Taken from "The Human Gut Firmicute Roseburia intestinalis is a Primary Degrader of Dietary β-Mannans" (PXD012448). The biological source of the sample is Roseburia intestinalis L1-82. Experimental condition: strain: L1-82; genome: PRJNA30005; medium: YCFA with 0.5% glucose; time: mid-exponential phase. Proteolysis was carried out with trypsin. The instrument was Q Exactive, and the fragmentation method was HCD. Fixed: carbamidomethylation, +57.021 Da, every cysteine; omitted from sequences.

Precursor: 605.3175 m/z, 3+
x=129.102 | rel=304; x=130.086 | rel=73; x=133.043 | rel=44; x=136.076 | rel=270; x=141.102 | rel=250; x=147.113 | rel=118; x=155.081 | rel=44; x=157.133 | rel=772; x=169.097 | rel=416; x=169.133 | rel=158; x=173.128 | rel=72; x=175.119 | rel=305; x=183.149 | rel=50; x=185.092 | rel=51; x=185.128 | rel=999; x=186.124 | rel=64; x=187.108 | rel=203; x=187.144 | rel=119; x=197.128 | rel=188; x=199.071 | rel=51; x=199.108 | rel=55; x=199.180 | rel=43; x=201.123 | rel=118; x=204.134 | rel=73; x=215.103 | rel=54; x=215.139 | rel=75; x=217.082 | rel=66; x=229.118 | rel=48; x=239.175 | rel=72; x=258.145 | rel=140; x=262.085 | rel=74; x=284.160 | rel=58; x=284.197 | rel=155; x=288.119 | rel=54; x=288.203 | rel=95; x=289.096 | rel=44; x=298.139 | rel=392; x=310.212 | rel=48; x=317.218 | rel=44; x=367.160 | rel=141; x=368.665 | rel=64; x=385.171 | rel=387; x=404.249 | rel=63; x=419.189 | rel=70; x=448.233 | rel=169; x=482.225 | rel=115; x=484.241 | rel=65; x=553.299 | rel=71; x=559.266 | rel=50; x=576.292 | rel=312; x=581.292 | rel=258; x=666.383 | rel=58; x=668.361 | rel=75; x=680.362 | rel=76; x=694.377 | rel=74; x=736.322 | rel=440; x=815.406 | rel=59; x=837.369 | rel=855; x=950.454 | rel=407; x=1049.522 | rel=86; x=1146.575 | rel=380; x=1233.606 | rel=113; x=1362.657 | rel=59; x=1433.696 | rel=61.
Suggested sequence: AIVPAESPVITCQCIR [99%]
Matched intensity: 78%
Bonds covered: 14 of 15
Protein's organism: Roseburia intestinalis
Precursor neutral mass: 1812.931 Da
Peaks accounted for:
133.043: C(cam) immonium
141.102: int PA-CO
157.133: a2
169.097: int PA
169.133: int VP-CO
175.119: y1
185.092: int SP
185.128: b2
187.144: int IT-CO
197.128: int VP
199.071: int ES-H2O
215.139: int IT
217.082: int ES
262.085: int TC
284.160: int SPV
284.197: b3
288.119: int AES
288.203: y2
289.096: int CQ
298.139: int PAE
310.212: int IVP
368.665: y5(2+)
385.171: int PAES
419.189: y6(2+)
448.233: y3
482.225: int PAESP
559.266: y4-NH3
576.292: y4
581.292: int PAESPV
668.361: b7
736.322: y5
815.406: y14(2+)
837.369: y6
950.454: y7
1049.522: y8
1146.575: y9
1233.606: y10
1362.657: y11
1433.696: y12